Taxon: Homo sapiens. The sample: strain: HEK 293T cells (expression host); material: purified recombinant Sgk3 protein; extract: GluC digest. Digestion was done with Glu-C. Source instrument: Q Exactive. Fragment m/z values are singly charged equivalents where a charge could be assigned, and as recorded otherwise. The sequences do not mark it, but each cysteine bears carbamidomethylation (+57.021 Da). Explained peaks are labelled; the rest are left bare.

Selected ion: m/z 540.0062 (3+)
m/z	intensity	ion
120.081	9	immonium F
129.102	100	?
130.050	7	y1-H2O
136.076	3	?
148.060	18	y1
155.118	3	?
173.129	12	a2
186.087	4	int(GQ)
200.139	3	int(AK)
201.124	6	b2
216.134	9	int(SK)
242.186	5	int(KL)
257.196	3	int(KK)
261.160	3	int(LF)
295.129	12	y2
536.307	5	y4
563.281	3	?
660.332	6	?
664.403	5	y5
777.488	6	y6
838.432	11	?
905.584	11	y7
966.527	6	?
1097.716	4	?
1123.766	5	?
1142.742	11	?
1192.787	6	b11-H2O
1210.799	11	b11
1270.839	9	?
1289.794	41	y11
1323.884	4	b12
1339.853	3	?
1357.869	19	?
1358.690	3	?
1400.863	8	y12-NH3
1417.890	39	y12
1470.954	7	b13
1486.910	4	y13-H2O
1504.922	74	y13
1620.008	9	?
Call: LSKGQAKKLKKLFE
Confidence: very strong, 99%
Close rivals: -
Calculated mass: 1616.9978 Da; Error: -0.6 ppm; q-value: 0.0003; Organism: Homo sapiens; Measured neutral mass: 1616.997 Da; Order taken from the database: G4-K7